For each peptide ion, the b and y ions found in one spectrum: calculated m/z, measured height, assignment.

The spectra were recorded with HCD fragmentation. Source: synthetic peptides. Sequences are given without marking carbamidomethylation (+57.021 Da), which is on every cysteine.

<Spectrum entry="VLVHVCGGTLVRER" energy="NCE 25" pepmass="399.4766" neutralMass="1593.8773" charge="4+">
<mass>175.12 213.16 428.56 444.26 449.29 461.58 462.24 499.28 524.27 573.81 642.34 691.87</mass>
<i>30 70 999 90 20 639 230 639 370 649 250 10</i>
<annotation>"y1+" "b2+" "y11+++" "y8++" "b4+" "y12+++" "b9++" "y13+++" "y9++" "y10++" "y11++" "y12++"</annotation>
</Spectrum>

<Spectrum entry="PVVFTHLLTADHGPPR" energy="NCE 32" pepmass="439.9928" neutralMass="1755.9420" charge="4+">
<mass>175.12 197.13 272.17 282.16 296.20 339.67 341.19 369.22 405.22 425.71 426.25 438.90 482.25 487.92 538.80 544.31 563.30 607.33 657.85 678.33 681.37 731.38 749.37 850.42 963.50 1076.58</mass>
<i>270 370 150 390 150 70 180 370 140 240 999 100 240 80 130 90 490 110 90 80 70 60 180 360 260 160</i>
<annotation>"y1+" "b2+" "y2+" "y5++" "b3+" "y6++" "b6++" "y3+" "y11+++" "y8++" "y4+" "y12+++" "y9++" "y13+++" "y10++" "b5+" "y5+" "y11++" "y12++" "y6+" "b6+" "y13++" "y7+" "y8+" "y9+" "y10+"</annotation>
</Spectrum>

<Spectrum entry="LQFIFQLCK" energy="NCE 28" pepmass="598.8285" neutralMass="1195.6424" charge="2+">
<mass>147.11 242.15 307.14 389.22 420.23 502.30 542.29 548.29 649.37 695.35 808.44 955.51 1083.57</mass>
<i>30 500 100 170 80 20 10 70 30 340 240 999 40</i>
<annotation>"y1+" "b2+" "y2+" "b3+" "y3+" "b4+" "y8++" "y4+" "b5+" "y5+" "y6+" "y7+" "y8+"</annotation>
</Spectrum>

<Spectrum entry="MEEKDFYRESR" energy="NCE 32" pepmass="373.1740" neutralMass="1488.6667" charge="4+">
<mass>175.12 261.09 262.15 274.15 355.68 367.52 391.19 429.22 486.73 550.78 615.30 710.36</mass>
<i>210 20 350 80 370 30 150 999 849 270 90 20</i>
<annotation>"y1+" "b2+" "y2+" "y4++" "y5++" "y8+++" "y3+" "y6++" "y7++" "y8++" "y9++" "y5+"</annotation>
</Spectrum>

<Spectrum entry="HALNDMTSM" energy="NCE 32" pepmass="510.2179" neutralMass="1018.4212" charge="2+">
<mass>150.06 209.10 237.09 322.19 338.14 392.18 436.23 551.26 682.30 783.35 870.38</mass>
<i>819 380 809 90 60 80 140 999 460 170 80</i>
<annotation>"y1+" "b2+" "y2+" "b3+" "y3+" "b7++" "b4+" "b5+" "b6+" "b7+" "b8+"</annotation>
</Spectrum>